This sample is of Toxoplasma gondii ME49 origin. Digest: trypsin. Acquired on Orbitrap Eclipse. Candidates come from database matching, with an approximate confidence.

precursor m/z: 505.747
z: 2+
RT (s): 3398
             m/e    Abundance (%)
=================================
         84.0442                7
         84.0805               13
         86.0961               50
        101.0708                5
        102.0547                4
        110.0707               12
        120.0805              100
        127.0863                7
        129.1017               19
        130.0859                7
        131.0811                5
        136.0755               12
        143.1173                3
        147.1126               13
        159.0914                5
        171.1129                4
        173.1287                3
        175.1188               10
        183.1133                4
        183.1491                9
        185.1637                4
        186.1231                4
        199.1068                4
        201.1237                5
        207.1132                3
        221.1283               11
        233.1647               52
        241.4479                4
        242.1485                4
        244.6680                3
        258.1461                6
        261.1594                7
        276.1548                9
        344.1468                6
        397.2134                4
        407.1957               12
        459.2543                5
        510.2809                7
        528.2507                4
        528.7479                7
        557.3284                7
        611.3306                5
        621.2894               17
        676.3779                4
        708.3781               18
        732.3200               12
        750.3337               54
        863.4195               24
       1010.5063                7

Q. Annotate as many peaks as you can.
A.
ion	m/z
imm E-H2O	84.0442
imm K-NH3	84.0805
imm L/I	86.0961
imm E	102.0547
imm F	120.0805
y1-H2O	129.1017
y1-NH3	130.0859
y1	147.1126
a2	233.1647
y2-H2O	258.1461
b2	261.1594
y2	276.1548
internal EDV	344.1468
y3	407.1957
y5	621.2894
y6-H2O	732.3200
y6	750.3337
y7	863.4195

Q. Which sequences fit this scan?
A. FLEDVMEK (confident)

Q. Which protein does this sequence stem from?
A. Ribosomal protein RPL17 (RPL17, A0A125YQZ8), residues 53 to 60.

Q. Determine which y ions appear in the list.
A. y1, y2, y3, y5, y6 and y7.

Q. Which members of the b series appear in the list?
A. b2.

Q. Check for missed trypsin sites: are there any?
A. None were missed.